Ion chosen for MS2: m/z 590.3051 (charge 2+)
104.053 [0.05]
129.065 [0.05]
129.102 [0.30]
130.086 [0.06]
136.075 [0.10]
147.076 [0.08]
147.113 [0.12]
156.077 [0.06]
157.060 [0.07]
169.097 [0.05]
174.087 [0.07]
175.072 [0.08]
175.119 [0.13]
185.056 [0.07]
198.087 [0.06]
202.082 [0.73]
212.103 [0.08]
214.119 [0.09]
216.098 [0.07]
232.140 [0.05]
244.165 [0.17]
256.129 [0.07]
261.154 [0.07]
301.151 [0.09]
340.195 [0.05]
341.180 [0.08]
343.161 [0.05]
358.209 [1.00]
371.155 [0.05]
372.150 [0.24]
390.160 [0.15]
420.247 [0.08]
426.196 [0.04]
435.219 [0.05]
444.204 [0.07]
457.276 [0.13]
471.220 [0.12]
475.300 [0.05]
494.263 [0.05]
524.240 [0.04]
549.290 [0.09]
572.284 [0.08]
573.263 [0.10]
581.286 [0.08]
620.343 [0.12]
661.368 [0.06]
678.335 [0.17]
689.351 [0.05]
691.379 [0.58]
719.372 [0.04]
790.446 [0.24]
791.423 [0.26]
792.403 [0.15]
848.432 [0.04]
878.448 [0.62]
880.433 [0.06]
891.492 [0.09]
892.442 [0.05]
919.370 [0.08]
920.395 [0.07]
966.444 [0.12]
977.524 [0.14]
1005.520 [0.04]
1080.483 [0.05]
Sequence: SSNTVAYVPNK, high, 99%
Modifications: none | Elemental formula: C51H82N14O18 | Monoisotopic mass: 1178.5932 Da | Precursor error: +2.1 ppm | Cleavages seen: 9 of 10 | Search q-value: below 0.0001 | Taxon: Cellulophaga lytica | Observed mass: 1178.596 Da
Ions assigned: {"y1-H2O": 129.102, "y1-NH3": 130.086, "imm(Y)": 136.075, "a2": 147.076, "y1": 147.113, "b2-H2O": 157.060, "internal SN-CO": 174.087, "b2": 175.072, "internal NT-H2O": 198.087, "internal SN": 202.082, "internal PN": 212.103, "internal NT": 216.098, "y2": 261.154, "y3-H2O": 340.195, "y3-NH3": 341.180, "y3": 358.209, "b4-H2O": 372.150, "b4": 390.160, "y4": 457.276, "b5-H2O": 471.220, "y9-H2O(2+)": 494.263, "y5": 620.343, "y6": 691.379, "y7": 790.446, "y8": 891.492, "y9": 1005.520}

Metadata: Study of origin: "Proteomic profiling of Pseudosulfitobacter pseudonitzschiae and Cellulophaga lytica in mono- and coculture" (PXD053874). Species listed for the study: Cellulophaga lytica and Pseudosulfitobacter pseudonitzschiae. Sample details: material: cells from agar colonies; medium: RMAR agar (1.2% agar). Digest: trypsin. Fragmentation: HCD; instrument: Orbitrap Exploris 480.